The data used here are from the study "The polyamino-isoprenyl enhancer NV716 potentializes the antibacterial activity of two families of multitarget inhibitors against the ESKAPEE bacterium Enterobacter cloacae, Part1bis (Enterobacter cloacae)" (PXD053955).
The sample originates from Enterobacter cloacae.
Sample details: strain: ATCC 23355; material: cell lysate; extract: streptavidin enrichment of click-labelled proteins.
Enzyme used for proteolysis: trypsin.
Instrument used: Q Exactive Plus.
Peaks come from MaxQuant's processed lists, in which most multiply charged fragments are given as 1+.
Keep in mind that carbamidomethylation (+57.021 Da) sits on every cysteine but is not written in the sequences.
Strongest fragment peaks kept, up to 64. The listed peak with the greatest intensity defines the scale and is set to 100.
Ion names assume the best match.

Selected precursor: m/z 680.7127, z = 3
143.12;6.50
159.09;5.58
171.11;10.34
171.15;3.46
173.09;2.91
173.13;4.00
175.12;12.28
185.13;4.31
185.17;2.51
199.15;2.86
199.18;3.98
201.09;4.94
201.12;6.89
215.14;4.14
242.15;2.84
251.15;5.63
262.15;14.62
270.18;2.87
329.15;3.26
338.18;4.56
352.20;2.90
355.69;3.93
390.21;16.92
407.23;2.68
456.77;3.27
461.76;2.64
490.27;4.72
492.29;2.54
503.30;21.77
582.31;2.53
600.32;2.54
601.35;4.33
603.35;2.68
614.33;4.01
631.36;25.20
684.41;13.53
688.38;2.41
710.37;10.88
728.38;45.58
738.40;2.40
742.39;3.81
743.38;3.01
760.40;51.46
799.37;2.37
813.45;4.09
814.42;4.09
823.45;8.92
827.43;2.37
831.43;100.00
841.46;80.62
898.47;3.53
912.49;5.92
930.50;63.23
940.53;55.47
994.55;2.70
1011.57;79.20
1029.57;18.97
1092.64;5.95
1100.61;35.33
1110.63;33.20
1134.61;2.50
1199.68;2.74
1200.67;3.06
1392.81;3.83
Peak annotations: y1 175.12; y2 262.15; y3 390.21; y4 503.30; y5 631.36; y6 760.40; y7 831.43; y8 930.50; y9 1029.57; y10 1100.61; y11 1199.68; b2 251.15; b3 352.20; b5 600.32; b6 728.38; b7 841.46; b8 940.53; b9 1011.57; b10 1110.63; y5-17 614.33; y6-18 742.39; y8-18 912.49; b5-18 582.31; b6-18 710.37; b6-18^2 355.69; b7-18 823.45; b8-18^2 461.76; b9-17 994.55; internal VA-28 143.12; internal VA 171.11; internal VV-28 171.15; internal AE-28 173.09; internal VV 199.15; internal AE 201.09; internal QI 242.15; internal VAV 270.18; internal AEQ 329.15; internal FTQI 490.27
Plausible peptides:
1) LHTFTQIVAVVAEQIQSR: 99%
PTMs: none
Chemical formula: C91H150N26O27
Calculated mass: 2039.1164 Da
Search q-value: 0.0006
Precursor neutral mass: 2039.116 Da
Order not shown by the fragments: L1-H2, F4-T5